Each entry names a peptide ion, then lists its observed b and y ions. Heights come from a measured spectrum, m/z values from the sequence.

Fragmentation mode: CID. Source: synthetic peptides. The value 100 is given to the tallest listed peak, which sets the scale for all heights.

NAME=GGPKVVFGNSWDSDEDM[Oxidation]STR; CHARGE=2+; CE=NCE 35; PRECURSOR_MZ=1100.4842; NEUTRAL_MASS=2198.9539
m/z = 340.198 | int = 6 | annotation = b4
m/z = 363.199 | int = 6 | annotation = y3
m/z = 439.266 | int = 33 | annotation = b5
m/z = 472.253 | int = 2 | annotation = b10^2
m/z = 510.234 | int = 40 | annotation = y4
m/z = 538.335 | int = 42 | annotation = b6
m/z = 625.261 | int = 16 | annotation = y5
m/z = 629.238 | int = 1 | annotation = y10^2
m/z = 666.323 | int = 1 | annotation = b13^2
m/z = 685.403 | int = 48 | annotation = b7
m/z = 742.425 | int = 19 | annotation = b8
m/z = 754.304 | int = 51 | annotation = y6
m/z = 788.357 | int = 2 | annotation = b15^2
m/z = 845.871 | int = 1 | annotation = b16^2
m/z = 856.468 | int = 18 | annotation = b9
m/z = 869.331 | int = 11 | annotation = y7
m/z = 881.355 | int = 1 | annotation = y15^2
m/z = 919.388 | int = 1 | annotation = b17^2
m/z = 930.889 | int = 3 | annotation = y16^2
m/z = 943.500 | int = 15 | annotation = b10
m/z = 956.363 | int = 100 | annotation = y8
m/z = 962.905 | int = 3 | annotation = b18^2
m/z = 994.936 | int = 3 | annotation = y17^2
m/z = 1013.428 | int = 1 | annotation = b19^2
m/z = 1043.463 | int = 34 | annotation = y18^2
m/z = 1071.390 | int = 34 | annotation = y9
m/z = 1129.579 | int = 17 | annotation = b11
m/z = 1244.606 | int = 94 | annotation = b12
m/z = 1257.469 | int = 30 | annotation = y10
m/z = 1331.638 | int = 7 | annotation = b13
m/z = 1344.501 | int = 37 | annotation = y11
m/z = 1446.665 | int = 50 | annotation = b14
m/z = 1458.544 | int = 23 | annotation = y12
m/z = 1515.565 | int = 89 | annotation = y13
m/z = 1575.707 | int = 19 | annotation = b15
m/z = 1662.634 | int = 85 | annotation = y14
m/z = 1690.734 | int = 39 | annotation = b16
m/z = 1761.702 | int = 60 | annotation = y15
m/z = 1837.770 | int = 1 | annotation = b17
m/z = 1860.771 | int = 22 | annotation = y16
m/z = 1924.802 | int = 2 | annotation = b18

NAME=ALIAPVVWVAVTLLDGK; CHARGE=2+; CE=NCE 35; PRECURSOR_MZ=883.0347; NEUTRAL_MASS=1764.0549
m/z = 298.213 | int = 11 | annotation = b3
m/z = 319.161 | int = 5 | annotation = y3
m/z = 369.250 | int = 13 | annotation = b4
m/z = 432.245 | int = 6 | annotation = y4
m/z = 458.279 | int = 1 | annotation = y9^2
m/z = 466.302 | int = 2 | annotation = b5
m/z = 545.329 | int = 6 | annotation = y5
m/z = 551.319 | int = 5 | annotation = y10^2
m/z = 565.371 | int = 7 | annotation = b6
m/z = 646.377 | int = 15 | annotation = y6
m/z = 650.387 | int = 3 | annotation = y12^2
m/z = 664.439 | int = 12 | annotation = b7
m/z = 698.914 | int = 36 | annotation = y13^2
m/z = 734.432 | int = 19 | annotation = y14^2
m/z = 745.445 | int = 20 | annotation = y7
m/z = 816.483 | int = 21 | annotation = y8
m/z = 847.516 | int = 3 | annotation = y16^2
m/z = 850.519 | int = 14 | annotation = b8
m/z = 915.551 | int = 18 | annotation = y9
m/z = 949.587 | int = 10 | annotation = b9
m/z = 1020.624 | int = 12 | annotation = b10
m/z = 1101.630 | int = 31 | annotation = y10
m/z = 1119.693 | int = 9 | annotation = b11
m/z = 1200.699 | int = 12 | annotation = y11
m/z = 1220.740 | int = 6 | annotation = b12
m/z = 1299.767 | int = 5 | annotation = y12
m/z = 1333.824 | int = 4 | annotation = b13
m/z = 1396.820 | int = 100 | annotation = y13
m/z = 1446.908 | int = 8 | annotation = b14
m/z = 1467.857 | int = 13 | annotation = y14
m/z = 1561.935 | int = 2 | annotation = b15
m/z = 1580.941 | int = 3 | annotation = y15
m/z = 1618.957 | int = 1 | annotation = b16
m/z = 1694.025 | int = 1 | annotation = y16

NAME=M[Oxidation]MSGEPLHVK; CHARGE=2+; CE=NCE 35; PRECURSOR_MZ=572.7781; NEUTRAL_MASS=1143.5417
m/z = 246.181 | int = 7 | annotation = y2
m/z = 279.083 | int = 33 | annotation = b2
m/z = 297.192 | int = 1 | annotation = y5^2
m/z = 366.115 | int = 15 | annotation = b3
m/z = 383.240 | int = 10 | annotation = y3
m/z = 390.224 | int = 1 | annotation = y7^2
m/z = 423.137 | int = 3 | annotation = b4
m/z = 433.740 | int = 5 | annotation = y8^2
m/z = 450.191 | int = 4 | annotation = b8^2
m/z = 496.324 | int = 2 | annotation = y4
m/z = 499.260 | int = 6 | annotation = y9^2
m/z = 499.725 | int = 6 | annotation = b9^2
m/z = 552.179 | int = 26 | annotation = b5
m/z = 593.377 | int = 70 | annotation = y5
m/z = 649.232 | int = 1 | annotation = b6
m/z = 722.420 | int = 6 | annotation = y6
m/z = 762.316 | int = 6 | annotation = b7
m/z = 779.441 | int = 58 | annotation = y7
m/z = 866.473 | int = 100 | annotation = y8
m/z = 899.375 | int = 13 | annotation = b8
m/z = 997.514 | int = 7 | annotation = y9
m/z = 998.443 | int = 17 | annotation = b9

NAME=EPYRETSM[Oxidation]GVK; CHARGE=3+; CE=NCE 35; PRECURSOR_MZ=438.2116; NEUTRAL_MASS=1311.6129
m/z = 147.113 | int = 10 | annotation = y1
m/z = 152.105 | int = 1 | annotation = y3^2
m/z = 225.623 | int = 1 | annotation = y4^2
m/z = 227.103 | int = 1 | annotation = b2
m/z = 246.181 | int = 1 | annotation = y2
m/z = 269.139 | int = 8 | annotation = y5^2
m/z = 303.203 | int = 11 | annotation = y3
m/z = 319.663 | int = 6 | annotation = y6^2
m/z = 338.158 | int = 1 | annotation = b5^2
m/z = 384.184 | int = 2 | annotation = y7^2
m/z = 388.682 | int = 1 | annotation = b6^2
m/z = 390.166 | int = 1 | annotation = b3
m/z = 450.238 | int = 10 | annotation = y4
m/z = 462.234 | int = 29 | annotation = y8^2
m/z = 505.716 | int = 1 | annotation = b8^2
m/z = 534.227 | int = 2 | annotation = b9^2
m/z = 537.270 | int = 100 | annotation = y5
m/z = 543.766 | int = 2 | annotation = y9^2
m/z = 583.761 | int = 1 | annotation = b10^2
m/z = 592.292 | int = 1 | annotation = y10^2
m/z = 638.318 | int = 8 | annotation = y6
m/z = 675.310 | int = 1 | annotation = b5
m/z = 767.360 | int = 2 | annotation = y7

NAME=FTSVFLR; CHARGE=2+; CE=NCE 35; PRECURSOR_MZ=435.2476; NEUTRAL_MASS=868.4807
m/z = 175.119 | int = 6 | annotation = y1
m/z = 249.123 | int = 38 | annotation = b2
m/z = 288.203 | int = 3 | annotation = y2
m/z = 311.190 | int = 1 | annotation = y5^2
m/z = 336.155 | int = 1 | annotation = b3
m/z = 361.713 | int = 1 | annotation = y6^2
m/z = 534.340 | int = 9 | annotation = y4
m/z = 582.292 | int = 1 | annotation = b5
m/z = 621.372 | int = 100 | annotation = y5
m/z = 695.376 | int = 2 | annotation = b6
m/z = 722.420 | int = 5 | annotation = y6

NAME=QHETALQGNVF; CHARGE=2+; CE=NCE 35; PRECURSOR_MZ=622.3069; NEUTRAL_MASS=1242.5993
m/z = 265.155 | int = 9 | annotation = y2
m/z = 266.125 | int = 2 | annotation = b2
m/z = 284.130 | int = 1 | annotation = b5^2
m/z = 379.198 | int = 2 | annotation = y3
m/z = 395.167 | int = 4 | annotation = b3
m/z = 404.701 | int = 3 | annotation = b7^2
m/z = 433.212 | int = 38 | annotation = b8^2
m/z = 436.219 | int = 7 | annotation = y4
m/z = 490.233 | int = 31 | annotation = b9^2
m/z = 496.215 | int = 10 | annotation = b4
m/z = 539.767 | int = 100 | annotation = b10^2
m/z = 558.278 | int = 7 | annotation = y10^2
m/z = 564.278 | int = 15 | annotation = y5
m/z = 567.252 | int = 11 | annotation = b5
m/z = 677.362 | int = 7 | annotation = y6
m/z = 680.336 | int = 16 | annotation = b6
m/z = 748.399 | int = 2 | annotation = y7
m/z = 808.395 | int = 19 | annotation = b7
m/z = 849.446 | int = 3 | annotation = y8
m/z = 865.416 | int = 2 | annotation = b8
m/z = 978.489 | int = 2 | annotation = y9
m/z = 979.459 | int = 8 | annotation = b9
m/z = 1078.528 | int = 5 | annotation = b10
m/z = 1115.548 | int = 1 | annotation = y10

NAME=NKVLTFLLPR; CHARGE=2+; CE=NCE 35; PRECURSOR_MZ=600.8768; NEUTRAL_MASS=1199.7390
m/z = 175.119 | int = 1 | annotation = y1
m/z = 243.145 | int = 18 | annotation = b2
m/z = 272.172 | int = 15 | annotation = y2
m/z = 278.676 | int = 1 | annotation = b5^2
m/z = 323.208 | int = 1 | annotation = y5^2
m/z = 342.214 | int = 33 | annotation = b3
m/z = 352.211 | int = 1 | annotation = b6^2
m/z = 385.256 | int = 15 | annotation = y3
m/z = 430.274 | int = 1 | annotation = y7^2
m/z = 455.298 | int = 19 | annotation = b4
m/z = 465.295 | int = 1 | annotation = b8^2
m/z = 479.808 | int = 1 | annotation = y8^2
m/z = 498.340 | int = 14 | annotation = y4
m/z = 543.855 | int = 5 | annotation = y9^2
m/z = 556.345 | int = 10 | annotation = b5
m/z = 645.408 | int = 22 | annotation = y5
m/z = 703.414 | int = 7 | annotation = b6
m/z = 746.456 | int = 41 | annotation = y6
m/z = 816.498 | int = 11 | annotation = b7
m/z = 859.540 | int = 100 | annotation = y7
m/z = 929.582 | int = 17 | annotation = b8
m/z = 958.608 | int = 57 | annotation = y8
m/z = 1026.635 | int = 1 | annotation = b9
m/z = 1086.703 | int = 1 | annotation = y9

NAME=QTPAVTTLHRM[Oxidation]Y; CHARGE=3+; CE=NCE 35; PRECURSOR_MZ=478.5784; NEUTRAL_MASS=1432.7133
m/z = 182.081 | int = 1 | annotation = y1
m/z = 230.114 | int = 10 | annotation = b2
m/z = 243.112 | int = 1 | annotation = y3^2
m/z = 311.642 | int = 6 | annotation = y4^2
m/z = 327.166 | int = 1 | annotation = b3
m/z = 329.117 | int = 1 | annotation = y2
m/z = 368.184 | int = 2 | annotation = y5^2
m/z = 398.203 | int = 2 | annotation = b4
m/z = 418.708 | int = 10 | annotation = y6^2
m/z = 469.232 | int = 100 | annotation = y7^2
m/z = 485.218 | int = 5 | annotation = y3
m/z = 497.272 | int = 1 | annotation = b5
m/z = 518.766 | int = 19 | annotation = y8^2
m/z = 553.309 | int = 1 | annotation = b10^2
m/z = 554.284 | int = 9 | annotation = y9^2
m/z = 598.320 | int = 1 | annotation = b6
m/z = 602.811 | int = 99 | annotation = y10^2
m/z = 622.277 | int = 10 | annotation = y4
m/z = 626.827 | int = 1 | annotation = b11^2
m/z = 653.335 | int = 3 | annotation = y11^2
m/z = 735.361 | int = 2 | annotation = y5
m/z = 812.451 | int = 1 | annotation = b8
m/z = 836.408 | int = 1 | annotation = y6
m/z = 937.456 | int = 1 | annotation = y7
m/z = 1036.524 | int = 1 | annotation = y8

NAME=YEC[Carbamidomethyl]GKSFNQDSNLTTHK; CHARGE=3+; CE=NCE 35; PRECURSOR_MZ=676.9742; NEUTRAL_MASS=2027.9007
m/z = 193.113 | int = 1 | annotation = y3^2
m/z = 243.637 | int = 1 | annotation = y4^2
m/z = 284.172 | int = 3 | annotation = y2
m/z = 293.113 | int = 41 | annotation = b2
m/z = 300.179 | int = 1 | annotation = y5^2
m/z = 357.201 | int = 3 | annotation = y6^2
m/z = 363.150 | int = 2 | annotation = b6^2
m/z = 385.219 | int = 11 | annotation = y3
m/z = 400.717 | int = 15 | annotation = y7^2
m/z = 436.684 | int = 2 | annotation = b7^2
m/z = 453.144 | int = 20 | annotation = b3
m/z = 458.230 | int = 10 | annotation = y8^2
m/z = 486.267 | int = 23 | annotation = y4
m/z = 493.705 | int = 3 | annotation = b8^2
m/z = 510.165 | int = 5 | annotation = b4
m/z = 522.259 | int = 5 | annotation = y9^2
m/z = 557.735 | int = 6 | annotation = b9^2
m/z = 599.351 | int = 16 | annotation = y5
m/z = 615.248 | int = 22 | annotation = b10^2
m/z = 638.260 | int = 9 | annotation = b5
m/z = 652.815 | int = 9 | annotation = y11^2
m/z = 658.764 | int = 9 | annotation = b11^2
m/z = 696.331 | int = 21 | annotation = y12^2
m/z = 713.394 | int = 15 | annotation = y6
m/z = 715.786 | int = 8 | annotation = b12^2
m/z = 725.292 | int = 9 | annotation = b6
m/z = 760.379 | int = 12 | annotation = y13^2
m/z = 772.328 | int = 16 | annotation = b13^2
m/z = 788.889 | int = 100 | annotation = y14^2
m/z = 800.426 | int = 42 | annotation = y7
m/z = 822.852 | int = 10 | annotation = b14^2
m/z = 872.361 | int = 10 | annotation = b7
m/z = 873.375 | int = 6 | annotation = b15^2
m/z = 915.453 | int = 42 | annotation = y8
m/z = 986.404 | int = 8 | annotation = b8
m/z = 1043.512 | int = 6 | annotation = y9
m/z = 1114.462 | int = 2 | annotation = b9
m/z = 1157.555 | int = 2 | annotation = y10
m/z = 1229.489 | int = 8 | annotation = b10
m/z = 1304.623 | int = 1 | annotation = y11
m/z = 1391.655 | int = 2 | annotation = y12

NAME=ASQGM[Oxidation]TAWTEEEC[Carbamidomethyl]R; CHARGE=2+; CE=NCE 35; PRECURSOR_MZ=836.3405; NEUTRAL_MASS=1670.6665
m/z = 287.135 | int = 1 | annotation = b3
m/z = 335.150 | int = 11 | annotation = y2
m/z = 344.156 | int = 1 | annotation = b4
m/z = 464.192 | int = 14 | annotation = y3
m/z = 491.192 | int = 4 | annotation = b5
m/z = 505.206 | int = 1 | annotation = y7^2
m/z = 591.248 | int = 1 | annotation = y9^2
m/z = 592.240 | int = 6 | annotation = b6
m/z = 593.235 | int = 30 | annotation = y4
m/z = 663.277 | int = 12 | annotation = b7
m/z = 693.277 | int = 4 | annotation = y11^2
m/z = 722.277 | int = 31 | annotation = y5
m/z = 757.306 | int = 29 | annotation = y12^2
m/z = 800.822 | int = 6 | annotation = y13^2
m/z = 823.325 | int = 70 | annotation = y6
m/z = 849.356 | int = 7 | annotation = b8
m/z = 950.404 | int = 6 | annotation = b9
m/z = 1009.404 | int = 100 | annotation = y7
m/z = 1079.446 | int = 7 | annotation = b10
m/z = 1080.442 | int = 40 | annotation = y8
m/z = 1181.489 | int = 34 | annotation = y9
m/z = 1208.489 | int = 6 | annotation = b11
m/z = 1328.525 | int = 7 | annotation = y10
m/z = 1337.531 | int = 5 | annotation = b12
m/z = 1385.546 | int = 22 | annotation = y11
m/z = 1497.562 | int = 3 | annotation = b13
m/z = 1513.605 | int = 1 | annotation = y12
m/z = 1600.637 | int = 1 | annotation = y13